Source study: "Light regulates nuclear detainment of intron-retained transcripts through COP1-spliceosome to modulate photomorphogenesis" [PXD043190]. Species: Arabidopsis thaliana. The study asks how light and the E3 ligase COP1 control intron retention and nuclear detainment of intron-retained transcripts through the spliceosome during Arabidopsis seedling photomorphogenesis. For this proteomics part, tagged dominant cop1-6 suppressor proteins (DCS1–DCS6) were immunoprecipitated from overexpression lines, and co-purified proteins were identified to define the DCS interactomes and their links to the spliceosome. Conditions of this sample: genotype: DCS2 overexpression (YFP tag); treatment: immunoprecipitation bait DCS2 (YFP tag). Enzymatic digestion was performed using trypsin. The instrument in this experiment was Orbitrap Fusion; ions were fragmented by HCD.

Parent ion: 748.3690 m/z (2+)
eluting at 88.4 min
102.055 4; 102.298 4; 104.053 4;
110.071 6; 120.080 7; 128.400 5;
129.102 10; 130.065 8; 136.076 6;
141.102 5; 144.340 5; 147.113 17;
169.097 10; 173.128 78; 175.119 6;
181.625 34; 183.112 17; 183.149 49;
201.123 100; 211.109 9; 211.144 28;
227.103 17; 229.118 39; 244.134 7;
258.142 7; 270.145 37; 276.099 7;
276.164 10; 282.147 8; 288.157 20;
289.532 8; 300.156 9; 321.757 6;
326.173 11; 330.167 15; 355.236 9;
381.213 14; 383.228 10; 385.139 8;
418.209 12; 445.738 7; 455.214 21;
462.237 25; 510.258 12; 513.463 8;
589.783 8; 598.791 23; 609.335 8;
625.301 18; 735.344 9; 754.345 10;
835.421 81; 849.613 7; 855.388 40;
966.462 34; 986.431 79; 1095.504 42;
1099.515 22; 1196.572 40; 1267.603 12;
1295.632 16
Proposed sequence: SLSIEMPEVEFSK
Conf.: 0.85
Modified residues: none
Molecular formula: C66H106N14O23S
Share of listed intensity explained: 53%
Backbone bonds with an ion: 9 of 12
Order not fixed by the main ion series: S1-L2, P7-E8, F11-S12
Peak identities: 147.11: y1, 381.21: y3, 510.26: y4, 609.34: y5, 835.42: y7, 418.21: y7²⁺, 966.46: y8, 1095.50: y9, 1295.63: y11, 201.12: b2, 288.16: b3, 129.10: y1-H2O, 183.11: b2-H2O, 270.15: b3-H2O, 383.23: b4-H2O, 173.13: a2, 211.11: int. EV-H2O, 227.10: int. PE, 229.12: int. EV, 326.17: int. PEV, 330.17: int. SIE, 455.21: int. PEVE, 102.06: immonium E, 104.05: immonium M, 120.08: immonium F